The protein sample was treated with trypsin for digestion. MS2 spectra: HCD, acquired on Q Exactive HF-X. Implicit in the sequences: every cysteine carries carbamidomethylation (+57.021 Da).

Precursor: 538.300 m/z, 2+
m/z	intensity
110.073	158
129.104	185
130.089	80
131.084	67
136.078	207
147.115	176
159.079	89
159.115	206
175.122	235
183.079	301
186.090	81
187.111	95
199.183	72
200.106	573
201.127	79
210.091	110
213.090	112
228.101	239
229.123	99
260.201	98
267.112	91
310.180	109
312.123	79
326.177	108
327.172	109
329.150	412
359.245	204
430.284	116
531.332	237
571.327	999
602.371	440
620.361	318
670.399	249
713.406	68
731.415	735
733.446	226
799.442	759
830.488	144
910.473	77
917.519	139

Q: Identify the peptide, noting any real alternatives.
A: ASSVEATAAIR
Estimated confidence: 99%

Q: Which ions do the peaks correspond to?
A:
mz,ion
131.084,a2
159.079,b2
175.122,y1
228.101,b3-H2O
327.172,b4-H2O
359.245,y3
430.284,y4
531.332,y5
602.371,y6
713.406,y7-H2O
731.415,y7
830.488,y8
917.519,y9

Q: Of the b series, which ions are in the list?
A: b2.

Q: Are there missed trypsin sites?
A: No.

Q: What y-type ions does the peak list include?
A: y1, y3, y4, y5, y6, y7, y8 and y9.

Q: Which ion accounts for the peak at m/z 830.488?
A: m/z 830.488 is y8: the last 8 residues (VEATAAIR), charge 1+.